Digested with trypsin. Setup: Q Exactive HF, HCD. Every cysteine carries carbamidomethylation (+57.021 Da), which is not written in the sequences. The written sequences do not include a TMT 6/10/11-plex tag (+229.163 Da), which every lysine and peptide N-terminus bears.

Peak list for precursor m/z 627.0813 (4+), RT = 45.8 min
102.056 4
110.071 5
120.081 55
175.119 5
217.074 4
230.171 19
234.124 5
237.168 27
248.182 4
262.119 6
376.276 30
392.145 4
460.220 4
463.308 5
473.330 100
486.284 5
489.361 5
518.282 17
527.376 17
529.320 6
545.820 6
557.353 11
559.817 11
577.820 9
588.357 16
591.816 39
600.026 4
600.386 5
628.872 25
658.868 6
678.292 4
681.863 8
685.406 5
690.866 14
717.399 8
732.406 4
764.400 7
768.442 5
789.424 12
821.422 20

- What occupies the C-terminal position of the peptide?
  That is lysine (K).

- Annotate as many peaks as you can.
    376.276 y1
  473.330 y2
  237.168 y2++
  588.357 y3
  717.399 y4
  678.292 b4
  518.282 b5++
  591.816 b6++
  690.866 b8++
  764.400 b9++
  821.422 b10++
  681.863 b8-H2O++
  234.124 int(FN-CO)
  262.119 int(FN)
  392.145 int(FED)
  460.220 int(PTFN)
  102.056 imm(E)
  120.081 imm(F)
  230.171 cleaved tag

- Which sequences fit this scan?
  GEM[Oxidation]DKFPTFNFEDPK
Estimated probability: 99%
Next best: none in contention

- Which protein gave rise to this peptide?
  ATP synthase peripheral stalk subunit F6, mitochondrial (Atp5pf, P21571), residues 85 to 99.

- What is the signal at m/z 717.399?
  That peak, m/z 717.399, is y4: the last 4 residues (EDPK), charge 1+.

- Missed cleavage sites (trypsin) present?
  n = 1; after K5.